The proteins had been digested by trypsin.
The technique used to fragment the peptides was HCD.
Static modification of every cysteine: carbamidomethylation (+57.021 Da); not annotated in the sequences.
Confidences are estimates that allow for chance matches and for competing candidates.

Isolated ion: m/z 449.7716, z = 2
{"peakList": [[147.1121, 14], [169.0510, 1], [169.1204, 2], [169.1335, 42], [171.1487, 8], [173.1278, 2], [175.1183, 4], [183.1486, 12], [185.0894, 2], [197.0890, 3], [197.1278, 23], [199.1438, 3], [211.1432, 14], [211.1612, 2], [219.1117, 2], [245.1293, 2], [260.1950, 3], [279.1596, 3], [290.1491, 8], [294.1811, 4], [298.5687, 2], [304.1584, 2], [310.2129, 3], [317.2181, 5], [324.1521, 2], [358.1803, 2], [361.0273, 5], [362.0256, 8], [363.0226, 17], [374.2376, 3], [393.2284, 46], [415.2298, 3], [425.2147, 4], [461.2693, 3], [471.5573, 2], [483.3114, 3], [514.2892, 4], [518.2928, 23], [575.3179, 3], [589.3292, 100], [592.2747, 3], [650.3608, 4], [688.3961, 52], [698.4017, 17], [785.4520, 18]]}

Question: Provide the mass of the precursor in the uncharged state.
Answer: Computed: 897.529 Da. Method: (m/z − 1.00728) × 2.

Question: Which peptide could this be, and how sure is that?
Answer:
* LPVAGSGGLK - very high, 99%

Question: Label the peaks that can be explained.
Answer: y1 (147.1121), int(PV-CO) (169.1335), a2 (183.1486), int(PV) (197.1278), b2 (211.1432), y2 (260.1950), b3 (310.2129), y3 (317.2181), y4 (374.2376), y9^2 (393.2284), y5 (461.2693), y6 (518.2928), y7 (589.3292), y8 (688.3961), y9 (785.4520)

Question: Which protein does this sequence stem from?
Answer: RNA methyltransferase (B9G79_07405, A0A1Z3N7L8, Bdellovibrio bacteriovorus), residues 329 to 338.

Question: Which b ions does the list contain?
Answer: b2 and b3.

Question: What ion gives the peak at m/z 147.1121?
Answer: m/z 147.1121, ion y1, the last residue (K), charge 1+.